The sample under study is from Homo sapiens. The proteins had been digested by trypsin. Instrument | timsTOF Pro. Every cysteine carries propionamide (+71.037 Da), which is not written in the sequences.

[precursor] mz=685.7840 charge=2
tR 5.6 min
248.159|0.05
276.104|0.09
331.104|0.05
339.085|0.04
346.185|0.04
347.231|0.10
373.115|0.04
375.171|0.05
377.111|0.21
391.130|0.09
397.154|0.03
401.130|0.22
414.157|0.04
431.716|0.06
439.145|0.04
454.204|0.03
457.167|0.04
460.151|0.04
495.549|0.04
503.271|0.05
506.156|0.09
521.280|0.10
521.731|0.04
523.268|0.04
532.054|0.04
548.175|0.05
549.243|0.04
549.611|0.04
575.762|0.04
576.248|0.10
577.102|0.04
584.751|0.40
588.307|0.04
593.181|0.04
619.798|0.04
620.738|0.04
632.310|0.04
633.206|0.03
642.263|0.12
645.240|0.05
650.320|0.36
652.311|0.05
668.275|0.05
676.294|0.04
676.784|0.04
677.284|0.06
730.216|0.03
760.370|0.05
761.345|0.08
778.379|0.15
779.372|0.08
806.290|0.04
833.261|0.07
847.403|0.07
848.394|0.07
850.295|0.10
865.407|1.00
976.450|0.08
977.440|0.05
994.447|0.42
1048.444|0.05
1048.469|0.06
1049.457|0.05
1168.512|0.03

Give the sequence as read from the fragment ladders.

The precursor ion at m/z 685.7840 carries charge 2+, so its neutral mass is 1369.553 Da.

y ladder from the C-terminus, baseline water + proton = 19.018:
y2 248.159: +229.141 = a gap that could be K + T
y3 347.231: +99.072 = V
y4 521.280: +174.049 = C(+71.04)
y5 650.320: +129.040 = E
y6 778.379: +128.059 = Q
y7 865.407: +87.028 = S
y8 994.447: +129.040 = E
y9 1168.512: +174.065 = C(+71.04)
Difference between MH+ and the last y ion: 202.05 = a gap that could be D + S

b ions read from the N-terminal end; the starting point is a proton (1.007):
b? 377.111: +376.104 = a stretch of undetermined residues
b? 506.156: +129.045 = E
b? 593.181: +87.025 = S
b? 850.295: +257.114 = a gap that could be A + W, or E + Q

These steps get as far as <gap 202.05>CESQECV<gap 229.141>, leaving the gaps open.

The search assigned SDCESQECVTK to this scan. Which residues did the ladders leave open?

Gap 202.05 -> SD (202.059)
Gap 229.141 -> TK (229.143)
The peptide's calculated mass is 1369.549 Da.

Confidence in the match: high
Peak annotations:
248.159 y2+
347.231 y3+
373.115 internal CES-H2O
375.171 internal CVT
377.111 b3+
391.130 internal CES
503.271 y4-H2O+
506.156 b4+
521.280 y4+
576.248 y9-NH3++
584.751 y9++
593.181 b5+
632.310 y5-H2O+
642.263 y10++
650.320 y5+
676.784 precursor-H2O++
677.284 precursor-H2O++ isotope
760.370 y6-H2O+
761.345 y6-NH3+
778.379 y6+
833.261 b7-NH3+
847.403 y7-H2O+
848.394 y7-NH3+
850.295 b7+
865.407 y7+
976.450 y8-H2O+
977.440 y8-NH3+
994.447 y8+
1168.512 y9+